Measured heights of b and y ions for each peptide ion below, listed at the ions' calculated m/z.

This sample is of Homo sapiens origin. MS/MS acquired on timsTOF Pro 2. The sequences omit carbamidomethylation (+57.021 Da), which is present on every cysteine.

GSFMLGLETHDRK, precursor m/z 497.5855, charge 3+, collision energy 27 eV
328.677	60	y5++
418.241	43	y3
449.741	72	y7++
478.251	20	y8++
534.793	100	y9++
555.300	19	y4
656.347	42	y5
673.848	20	y11++
785.390	20	y6
898.474	29	y7
955.496	19	y8
1068.580	50	y9

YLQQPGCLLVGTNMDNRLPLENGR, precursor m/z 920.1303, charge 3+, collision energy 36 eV
277.155	27	b2
405.213	24	b3
533.272	34	b4
685.363	24	y6
793.889	53	y14++
843.423	40	y15++
847.377	33	b7
899.965	53	y16++
956.507	38	y17++
1068.591	10	y9
1113.560	100	y20++
1177.589	76	y21++

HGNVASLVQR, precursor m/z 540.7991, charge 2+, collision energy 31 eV
309.131	25	b3
402.246	28	y3
408.199	63	b4
479.236	42	b5
602.362	29	y5
673.399	100	y6
679.352	13	b7
772.468	88	y7
886.510	11	y8
943.532	58	y9

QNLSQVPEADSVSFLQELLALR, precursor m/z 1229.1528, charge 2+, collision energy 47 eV
356.193	62	b3
359.240	46	y3
443.225	29	b4
472.324	57	y4
571.283	15	b5
585.408	27	y5
670.352	100	b6
714.451	61	y6
1082.511	72	b10
1189.694	39	y10
1268.612	27	b12

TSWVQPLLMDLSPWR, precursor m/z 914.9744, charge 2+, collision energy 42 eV
375.166	84	b3
458.251	41	y3
474.235	66	b4
545.283	80	y4
602.293	95	b5
658.367	75	y5
773.394	77	y6
904.435	33	y7
1017.519	100	y8
1130.603	38	y9
1227.655	34	y10
1355.714	61	y11